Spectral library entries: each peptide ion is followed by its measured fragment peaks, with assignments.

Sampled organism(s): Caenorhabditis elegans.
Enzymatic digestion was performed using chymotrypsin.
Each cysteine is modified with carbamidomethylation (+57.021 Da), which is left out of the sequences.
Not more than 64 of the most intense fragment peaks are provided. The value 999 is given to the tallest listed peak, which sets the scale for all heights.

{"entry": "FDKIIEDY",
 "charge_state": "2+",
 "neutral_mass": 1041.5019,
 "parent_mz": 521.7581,
 "peak_list": {"182.081": [999, "y1"], "120.081": [957, "Imm-F"], "136.076": [883, "Imm-Y"], "129.102": 625, "504.282": [614, "b4"], "165.055": 539, "297.108": [402, "y2"], "486.272": [285, "b4-H2O"], "781.387": 277, "244.093": 250, "251.103": 237, "166.086": 226, "279.134": 222, "200.139": 211, "357.214": [199, "internal DKI"], "617.366": [184, "b5"], "262.071": 179, "277.118": 157, "228.134": 151, "226.119": 130, "502.230": 128, "227.066": 127, "235.108": [127, "a2"], "339.203": 122, "263.103": [118, "b2"], "858.482": 116, "217.097": 107, "373.187": [105, "b3-H2O"], "243.134": [104, "internal IE"], "757.436": 104, "215.139": [102, "internal IE-CO"], "237.087": 96, "279.098": [93, "y2-H2O"], "357.177": 91, "199.181": 85, "633.325": 83, "714.367": 81, "470.298": [80, "internal DKII"], "599.341": 77, "385.209": 76, "476.288": [75, "a4"], "706.350": 74, "861.436": [73, "b7"], "746.411": [71, "b6"], "197.129": 70, "279.171": 69, "895.440": [69, "y7"], "780.413": [65, "y6"], "589.372": [65, "a5"], "240.135": 62, "226.155": 59, "383.157": 58, "700.413": 57, "355.271": [57, "internal KII"], "329.220": 56, "102.055": [56, "Imm-E"], "197.165": 55, "615.314": 54, "158.092": 54, "276.134": 52, "243.109": 51, "295.189": 51, "169.134": 51, "442.303": 50}}
Certainty: 99%

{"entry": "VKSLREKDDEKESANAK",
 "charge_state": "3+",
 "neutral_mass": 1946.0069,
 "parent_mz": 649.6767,
 "peak_list": {"1719.855": [999, "y15"], "205.118": 429, "1847.949": [393, "y16"], "619.304": [385, "y6"], "1071.583": [370, "b9"], "1702.836": [316, "y15-NH3"], "908.889": 294, "665.363": 243, "991.475": [196, "y9"], "915.976": 192, "490.261": [186, "y5"], "729.388": [184, "b12(2+)"], "841.391": 181, "638.329": 178, "1297.645": 176, "193.118": 163, "865.442": [160, "b15(2+)"], "401.376": 152, "973.468": [152, "y9-H2O"], "1101.545": 150, "714.365": 150, "664.388": 145, "611.318": 143, "596.290": 142, "766.632": 140, "614.980": 140, "332.194": [138, "y3"], "496.237": [137, "y9(2+)"], "285.341": 136, "605.309": 135, "374.204": [128, "y7(2+)"], "275.588": 127, "215.307": 119, "308.882": 115, "244.664": 115, "158.130": 115, "194.999": 113, "176.091": 102}}
Certainty: 99%

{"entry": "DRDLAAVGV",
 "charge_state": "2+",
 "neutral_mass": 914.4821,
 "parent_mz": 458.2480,
 "peak_list": {"642.321": [999, "b6"], "713.395": [495, "a7"], "614.327": [483, "a6"], "175.108": [482, "y2"], "129.102": 384, "571.284": [313, "b5"], "118.086": [206, "y1"], "741.390": [177, "b7"], "798.411": [139, "b8"], "157.097": [102, "y2-H2O"], "543.290": [84, "a5"], "370.136": [81, "b3-NH3"], "120.081": 80, "770.415": [76, "a8"], "387.163": [73, "b3"], "500.247": [58, "b4"], "598.368": 52, "166.086": 51, "483.220": [49, "b4-NH3"], "110.071": 48, "527.294": 46, "554.257": [46, "b5-NH3"], "136.076": 46, "255.109": [36, "b2-NH3"], "625.294": [35, "b6-NH3"], "272.136": [34, "b2"], "499.299": 31, "265.119": 30, "274.176": [29, "y3"], "721.436": 28, "143.118": [27, "internal AV-CO"], "133.061": 27, "244.093": 25, "171.113": [24, "internal AV"], "472.251": [22, "a4"], "223.156": 22, "185.129": [22, "internal LA"], "256.166": [21, "y3-H2O"], "327.130": 21, "570.299": 20, "251.151": 20, "641.338": 20, "229.155": 18, "455.225": 18, "169.097": 18, "307.667": 17, "201.124": 16, "456.257": [15, "internal RDLA"], "754.418": 15, "102.055": 15, "277.119": 15, "229.101": 15, "555.290": 15, "157.134": [14, "internal LA-CO"], "289.162": 14, "132.102": 14, "345.225": 14, "449.244": [14, "precursor-H2O(2+)"], "159.077": 13, "300.156": [13, "internal DLA"], "696.371": 13, "509.237": 13, "683.384": 12, "526.264": 12}}
Certainty: 99%